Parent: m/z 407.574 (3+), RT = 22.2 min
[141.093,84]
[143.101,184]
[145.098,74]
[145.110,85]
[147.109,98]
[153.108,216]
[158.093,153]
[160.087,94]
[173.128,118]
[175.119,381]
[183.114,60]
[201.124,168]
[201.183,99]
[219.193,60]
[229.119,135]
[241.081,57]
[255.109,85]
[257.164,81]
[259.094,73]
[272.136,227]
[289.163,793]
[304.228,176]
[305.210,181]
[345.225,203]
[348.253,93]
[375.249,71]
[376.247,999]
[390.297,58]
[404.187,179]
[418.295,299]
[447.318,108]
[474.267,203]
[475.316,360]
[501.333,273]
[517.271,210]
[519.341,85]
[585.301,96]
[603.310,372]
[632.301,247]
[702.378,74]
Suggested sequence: (itraq8)-LTVEEAVR (prob. 0.99)
Modified residues: an iTRAQ 8-plex tag on the N-terminus; Chemical formula: C46[13C]7H93N14[15N]O17; Share of listed intensity explained: 30%; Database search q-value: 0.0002; Observed mass: 1219.700 Da
Fragment assignments: 158.093 y1-17 | 175.119 y1 | 257.164 y2-17 | 345.225 y3 | 390.297 a1 | 418.295 b1 | 474.267 y4 | 501.333 b2-18 | 519.341 b2 | 585.301 y5-18 | 603.310 y5 | 702.378 y6

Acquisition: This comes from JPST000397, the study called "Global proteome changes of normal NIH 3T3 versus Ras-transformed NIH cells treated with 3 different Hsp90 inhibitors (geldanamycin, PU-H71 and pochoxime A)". The sample was obtained from Mus musculus. Conditions of this sample: material: cultured fibroblast cells; time: 24 h treatment; medium: DMEM with 10% fetal bovine serum; mixed in run: normal NIH-3T3 and Ras-transformed NIH-3T3 cells treated with vehicle (DMSO), geldanamycin, PU-H71 or pochoxime A. The digesting enzyme was trypsin. Acquisition instrument: TripleTOF 5600.